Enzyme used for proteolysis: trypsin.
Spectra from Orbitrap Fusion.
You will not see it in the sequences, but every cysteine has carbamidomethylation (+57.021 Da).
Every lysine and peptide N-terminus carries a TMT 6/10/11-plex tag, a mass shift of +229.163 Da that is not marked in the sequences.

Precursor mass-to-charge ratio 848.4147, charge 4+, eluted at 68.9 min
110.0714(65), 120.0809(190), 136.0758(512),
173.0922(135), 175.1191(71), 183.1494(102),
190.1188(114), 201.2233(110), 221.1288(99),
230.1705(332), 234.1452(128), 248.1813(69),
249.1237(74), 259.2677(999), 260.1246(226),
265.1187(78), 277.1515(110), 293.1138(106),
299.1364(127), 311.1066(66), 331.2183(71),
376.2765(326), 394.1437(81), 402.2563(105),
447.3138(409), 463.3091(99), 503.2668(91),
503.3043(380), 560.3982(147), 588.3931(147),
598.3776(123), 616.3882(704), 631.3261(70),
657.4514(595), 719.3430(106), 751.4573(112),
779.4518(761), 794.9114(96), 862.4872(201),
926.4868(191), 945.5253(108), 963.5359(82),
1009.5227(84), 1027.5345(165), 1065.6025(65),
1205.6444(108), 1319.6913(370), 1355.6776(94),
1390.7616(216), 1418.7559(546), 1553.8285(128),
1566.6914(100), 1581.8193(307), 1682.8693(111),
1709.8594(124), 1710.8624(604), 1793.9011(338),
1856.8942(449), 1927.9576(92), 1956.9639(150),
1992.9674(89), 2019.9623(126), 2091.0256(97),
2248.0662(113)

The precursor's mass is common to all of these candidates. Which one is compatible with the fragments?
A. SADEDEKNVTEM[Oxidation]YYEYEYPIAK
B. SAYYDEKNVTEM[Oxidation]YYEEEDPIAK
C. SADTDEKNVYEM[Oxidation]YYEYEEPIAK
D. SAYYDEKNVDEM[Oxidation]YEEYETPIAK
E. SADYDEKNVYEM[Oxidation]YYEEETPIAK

Candidate C. The counts of b and y ions that match are 5 for A, 4 for B, 11 for C, 4 for D and 5 for E.

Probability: 90%
Peaks accounted for:
ion	m/z
b11+	1710.8624
y4+	657.4514
b9+	1418.7559
Imm-Y	136.0758
y2+	447.3138
b8+	1319.6913
b12-CH4SO+	1793.9011
whole tag	230.1705
y1+	376.2765
b10+	1581.8193
a9+	1390.7616
b13-CH4SO+	1956.9639
y3+	560.3982
a10+	1553.8285
a11+	1682.8693
b7+	1205.6444
b5+	719.3430
b3+	503.2668